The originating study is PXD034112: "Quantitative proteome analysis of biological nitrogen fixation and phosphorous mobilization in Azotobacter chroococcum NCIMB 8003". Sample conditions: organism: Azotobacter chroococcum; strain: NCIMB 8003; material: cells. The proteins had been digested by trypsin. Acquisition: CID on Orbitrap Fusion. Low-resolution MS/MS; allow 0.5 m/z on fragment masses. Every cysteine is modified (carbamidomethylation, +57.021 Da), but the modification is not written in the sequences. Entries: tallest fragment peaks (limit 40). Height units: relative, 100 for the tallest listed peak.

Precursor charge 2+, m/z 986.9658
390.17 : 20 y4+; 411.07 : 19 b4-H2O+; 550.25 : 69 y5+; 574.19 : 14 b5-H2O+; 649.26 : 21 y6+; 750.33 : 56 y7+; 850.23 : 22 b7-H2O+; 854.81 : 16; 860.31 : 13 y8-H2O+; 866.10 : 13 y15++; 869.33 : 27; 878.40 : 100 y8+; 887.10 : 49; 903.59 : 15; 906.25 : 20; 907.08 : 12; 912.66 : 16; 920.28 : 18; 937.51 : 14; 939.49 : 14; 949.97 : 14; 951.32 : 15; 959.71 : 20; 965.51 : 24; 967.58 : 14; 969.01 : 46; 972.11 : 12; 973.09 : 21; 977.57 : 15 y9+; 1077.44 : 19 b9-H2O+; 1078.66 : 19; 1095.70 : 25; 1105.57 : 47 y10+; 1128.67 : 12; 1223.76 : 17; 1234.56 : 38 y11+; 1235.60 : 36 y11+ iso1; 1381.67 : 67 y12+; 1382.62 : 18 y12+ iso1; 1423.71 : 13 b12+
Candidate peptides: {"ELADYFEQVQTVCGDAK": 0.99}
PTMs: only the fixed ones; Molecular formula: C85H129N21O31S; Theoretical neutral mass: 1971.8884 Da; Precursor error: +14.5 ppm; Intensity explained: 58%; Precursor neutral mass: 1971.917 Da; Order taken from the database: E1-L2, A3-Y5, G14-K17